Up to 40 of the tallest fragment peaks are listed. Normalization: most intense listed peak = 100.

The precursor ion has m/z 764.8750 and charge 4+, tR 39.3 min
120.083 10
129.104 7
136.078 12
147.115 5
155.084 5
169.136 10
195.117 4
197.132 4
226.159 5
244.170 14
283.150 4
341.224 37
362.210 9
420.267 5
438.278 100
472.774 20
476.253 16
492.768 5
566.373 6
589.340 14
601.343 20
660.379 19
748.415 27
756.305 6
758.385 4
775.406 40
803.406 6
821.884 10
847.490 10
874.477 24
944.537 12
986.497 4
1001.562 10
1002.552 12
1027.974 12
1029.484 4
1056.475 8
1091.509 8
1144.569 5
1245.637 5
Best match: (carb)-SRFWKHEWEKHGTC(cam)AAQVDALNSQK
Confidence: 0.90
Formula: C133H198N42O40S; Calculated monoisotopic mass: 3055.4471 Da; Precursor mass error: +7.8 ppm; Share of listed intensity explained: 28%; Bonds covered: 7 of 24; From protein: Ribonuclease T2 (RNASET2, O00584); Species: Homo sapiens; Neutral mass: 3055.471 Da
Explained peaks: imm F = 120.083, y1-H2O = 129.104, y1 = 147.115, y3 = 362.210, y4 = 476.253, y9-H2O^2+ = 492.768, y5 = 589.340, y6 = 660.379, y7-NH3 = 758.385, y7 = 775.406, y8 = 874.477

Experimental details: Biological source: Homo sapiens. Digestion was done with trypsin. Dissociation method: HCD.